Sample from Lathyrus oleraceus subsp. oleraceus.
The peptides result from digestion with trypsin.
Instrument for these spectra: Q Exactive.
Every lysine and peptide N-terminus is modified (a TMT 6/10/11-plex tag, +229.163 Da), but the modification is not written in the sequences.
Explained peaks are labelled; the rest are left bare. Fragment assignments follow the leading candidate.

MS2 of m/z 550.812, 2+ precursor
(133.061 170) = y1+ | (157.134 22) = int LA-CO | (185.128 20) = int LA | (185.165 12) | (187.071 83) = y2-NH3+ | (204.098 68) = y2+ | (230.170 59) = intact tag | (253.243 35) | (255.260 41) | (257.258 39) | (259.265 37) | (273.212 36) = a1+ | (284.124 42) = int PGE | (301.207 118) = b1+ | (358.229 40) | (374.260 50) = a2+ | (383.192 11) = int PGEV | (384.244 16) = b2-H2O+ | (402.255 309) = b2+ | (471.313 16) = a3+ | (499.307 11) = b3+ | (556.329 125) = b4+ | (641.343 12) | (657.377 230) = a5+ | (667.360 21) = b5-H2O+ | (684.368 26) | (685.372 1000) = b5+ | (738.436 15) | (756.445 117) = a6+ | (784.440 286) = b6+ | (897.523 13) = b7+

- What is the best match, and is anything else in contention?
  ATPGEVLAN, confident

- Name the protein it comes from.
  Legumin B (LEGB, P14594, Pisum sativum), residues 303 to 311 (shared; other genes: 3).

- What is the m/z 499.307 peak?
  That peak, m/z 499.307, is b3+: the first 3 residues (ATP), charge 1+.